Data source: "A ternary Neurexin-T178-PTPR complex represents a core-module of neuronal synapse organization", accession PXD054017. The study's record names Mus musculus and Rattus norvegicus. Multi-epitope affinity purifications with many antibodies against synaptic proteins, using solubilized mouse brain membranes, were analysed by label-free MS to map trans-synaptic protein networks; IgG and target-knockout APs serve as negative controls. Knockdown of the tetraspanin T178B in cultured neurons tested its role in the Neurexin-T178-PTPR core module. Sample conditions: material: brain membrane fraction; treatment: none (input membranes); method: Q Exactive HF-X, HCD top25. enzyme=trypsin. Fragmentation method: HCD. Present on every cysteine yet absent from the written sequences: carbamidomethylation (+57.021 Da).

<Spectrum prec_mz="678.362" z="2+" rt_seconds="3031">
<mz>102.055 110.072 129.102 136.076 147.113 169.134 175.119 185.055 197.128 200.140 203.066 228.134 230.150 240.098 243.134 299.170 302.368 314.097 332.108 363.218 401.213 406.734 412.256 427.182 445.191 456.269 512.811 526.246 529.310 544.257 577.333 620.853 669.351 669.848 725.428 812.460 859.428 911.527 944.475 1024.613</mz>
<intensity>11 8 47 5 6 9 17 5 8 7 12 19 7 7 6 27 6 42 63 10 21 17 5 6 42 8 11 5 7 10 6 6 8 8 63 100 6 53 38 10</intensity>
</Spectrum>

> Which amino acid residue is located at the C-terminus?
R = arginine.

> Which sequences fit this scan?
N(deam)SELVSPVKPER
Certainty: confident
Not ruled out: -

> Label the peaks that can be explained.
102.06	Imm-E
169.13	internal PV-CO
175.12	y(1)
185.06	b(2)-H2O
197.13	internal PV
203.07	b(2)
243.13	internal EL
314.10	b(3)-H2O
332.11	b(3)
363.22	y(6)^2+
401.21	y(3)
406.73	y(7)^2+
412.26	internal SPVK
427.18	b(4)-H2O
445.19	b(4)
456.27	y(8)^2+
512.81	y(9)^2+
526.25	b(5)-H2O
529.31	y(4)
544.26	b(5)
577.33	y(10)^2+
620.85	y(11)^2+
669.35	precursor-H2O^2+
669.85	precursor-NH3^2+
725.43	y(6)
812.46	y(7)
911.53	y(8)
1024.61	y(9)